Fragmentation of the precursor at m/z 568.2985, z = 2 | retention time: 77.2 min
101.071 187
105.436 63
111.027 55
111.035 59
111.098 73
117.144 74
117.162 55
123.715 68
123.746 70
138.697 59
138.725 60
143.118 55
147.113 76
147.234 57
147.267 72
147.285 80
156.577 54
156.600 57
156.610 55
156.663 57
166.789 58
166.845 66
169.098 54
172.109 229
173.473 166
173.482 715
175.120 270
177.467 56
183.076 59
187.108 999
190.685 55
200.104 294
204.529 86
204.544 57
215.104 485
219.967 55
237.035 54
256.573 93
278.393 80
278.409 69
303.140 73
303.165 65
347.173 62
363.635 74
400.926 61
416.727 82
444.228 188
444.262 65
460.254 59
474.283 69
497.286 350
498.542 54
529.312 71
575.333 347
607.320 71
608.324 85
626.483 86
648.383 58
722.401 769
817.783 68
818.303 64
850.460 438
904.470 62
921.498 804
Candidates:
1. DVAQFTWLR	99%
Modified residues: none; Precursor error: +0.2 ppm; Intensity explained: 54%; Bond coverage: 6 of 8; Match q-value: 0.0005; Source protein: GTP pyrophosphokinase (relA, Q72AB4); Organism: Nitratidesulfovibrio vulgaris; Neutral mass: 1134.582 Da; Order taken from the database: D1-V2, W7-L8
What each peak is: Imm-Q at 101.071 | int(AQ-CO) at 172.109 | y1 at 175.120 | a2 at 187.108 | int(AQ) at 200.104 | b2 at 215.104 | int(AQF) at 347.173 | y6-H2O^2 at 416.727 | y3 at 474.283 | y4 at 575.333 | y5 at 722.401 | y6 at 850.460 | y7-NH3 at 904.470 | y7 at 921.498

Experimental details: Material from Nitratidesulfovibrio vulgaris str. Hildenborough was analysed. Experimental condition: strain: Hildenborough DSM 644; material: whole cell pellet; treatment: no sulfamethoxazole; dose: 0 µM; medium: hydrogen, acetate, sulfate; time: day 31, late stationary phase; extract: tryptic digest of crude extract. The digestion used trypsin. Acquisition: HCD on Orbitrap Fusion.